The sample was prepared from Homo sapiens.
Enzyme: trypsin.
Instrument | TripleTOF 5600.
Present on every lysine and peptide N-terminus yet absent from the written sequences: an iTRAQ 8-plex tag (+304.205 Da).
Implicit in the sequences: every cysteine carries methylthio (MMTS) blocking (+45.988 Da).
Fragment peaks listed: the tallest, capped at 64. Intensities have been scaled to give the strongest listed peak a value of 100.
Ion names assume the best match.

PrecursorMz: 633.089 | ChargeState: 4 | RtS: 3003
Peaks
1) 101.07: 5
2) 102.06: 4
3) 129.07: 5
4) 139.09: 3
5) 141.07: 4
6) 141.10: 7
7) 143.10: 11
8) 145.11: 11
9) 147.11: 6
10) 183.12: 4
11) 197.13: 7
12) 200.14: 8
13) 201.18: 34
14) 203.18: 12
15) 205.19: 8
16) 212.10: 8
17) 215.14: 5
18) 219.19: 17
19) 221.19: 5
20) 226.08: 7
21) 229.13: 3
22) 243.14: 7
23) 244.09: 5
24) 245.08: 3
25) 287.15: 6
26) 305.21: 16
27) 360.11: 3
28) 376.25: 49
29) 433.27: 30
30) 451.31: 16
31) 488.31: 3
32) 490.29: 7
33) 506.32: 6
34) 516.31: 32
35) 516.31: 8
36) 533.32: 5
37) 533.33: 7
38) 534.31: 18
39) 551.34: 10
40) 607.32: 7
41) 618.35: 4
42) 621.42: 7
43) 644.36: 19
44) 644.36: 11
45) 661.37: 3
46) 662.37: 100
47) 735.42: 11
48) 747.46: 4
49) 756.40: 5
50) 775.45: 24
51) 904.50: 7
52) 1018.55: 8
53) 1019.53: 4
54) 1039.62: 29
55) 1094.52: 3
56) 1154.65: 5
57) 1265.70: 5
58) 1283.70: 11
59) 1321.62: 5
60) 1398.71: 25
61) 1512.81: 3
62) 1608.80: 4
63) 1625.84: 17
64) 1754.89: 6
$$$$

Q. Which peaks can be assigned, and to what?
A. internal-IE-CO = 215.14, internal-IE = 243.14, tag ion = 305.21, b1 = 376.25, b2 = 433.27, y1 = 451.31, a3 = 506.32, b3-H2O = 516.31, b3 = 534.31, y3 = 621.42, b4-H2O = 644.36, b4 = 662.37, a5 = 747.46, y10++ = 756.40, b5 = 775.45, b6 = 904.50, b7 = 1018.55, y6 = 1039.62, y7 = 1154.65, y8-H2O = 1265.70, y8 = 1283.70, y9 = 1398.71, y11-NH3 = 1608.80, y11 = 1625.84, y12 = 1754.89

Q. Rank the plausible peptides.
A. AGTQIENIDEDFRDGLK
Confidence: 99%

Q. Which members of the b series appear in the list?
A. b1, b2, b3, b4, b5, b6 and b7.

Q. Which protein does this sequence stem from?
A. Alpha-actinin-4 (ACTN4, O43707), residues 67 to 83.

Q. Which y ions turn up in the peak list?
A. y1, y3, y6, y7, y8, y9, y10, y11 and y12.

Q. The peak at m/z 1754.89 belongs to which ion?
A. The ion observed at m/z 1754.89 is y12. It represents the last 12 residues (ENIDEDFRDGLK), charge 1+.